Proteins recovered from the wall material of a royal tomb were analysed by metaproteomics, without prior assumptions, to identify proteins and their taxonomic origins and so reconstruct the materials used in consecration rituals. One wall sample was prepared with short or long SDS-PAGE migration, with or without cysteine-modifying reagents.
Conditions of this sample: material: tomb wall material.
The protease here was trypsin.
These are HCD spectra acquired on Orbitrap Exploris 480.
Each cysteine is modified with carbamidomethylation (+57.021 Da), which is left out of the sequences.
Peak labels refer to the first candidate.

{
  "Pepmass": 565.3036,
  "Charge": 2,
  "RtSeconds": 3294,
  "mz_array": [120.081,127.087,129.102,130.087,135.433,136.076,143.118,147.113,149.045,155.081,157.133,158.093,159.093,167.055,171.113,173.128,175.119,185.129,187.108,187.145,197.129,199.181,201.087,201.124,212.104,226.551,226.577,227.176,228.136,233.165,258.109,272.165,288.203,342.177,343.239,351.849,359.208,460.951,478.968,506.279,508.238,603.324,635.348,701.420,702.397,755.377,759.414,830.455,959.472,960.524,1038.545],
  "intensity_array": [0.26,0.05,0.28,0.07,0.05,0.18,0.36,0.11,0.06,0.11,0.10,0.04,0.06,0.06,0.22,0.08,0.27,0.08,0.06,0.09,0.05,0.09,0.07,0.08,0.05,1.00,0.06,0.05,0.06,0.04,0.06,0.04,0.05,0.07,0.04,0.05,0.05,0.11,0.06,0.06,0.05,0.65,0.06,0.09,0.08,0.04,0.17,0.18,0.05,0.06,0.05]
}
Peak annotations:
  120.08 imm(F)
  143.12 a2
  158.09 y1-NH3
  171.11 b2
  175.12 y1
  228.14 AGV internal
  258.11 EAG internal
  272.17 a3
  342.18 y3-NH3
  359.21 y3
  506.28 y4
  603.32 y5
  702.40 y6
  759.41 y7
  830.46 y8
Candidate: GLEAGVPFPSR [near certain]
Molecular formula: C51H80N14O15
Monoisotopic mass: 1128.5928 Da
Explained intensity: 42%
Bond coverage: 8 of 10
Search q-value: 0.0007
Neutral mass: 1128.593 Da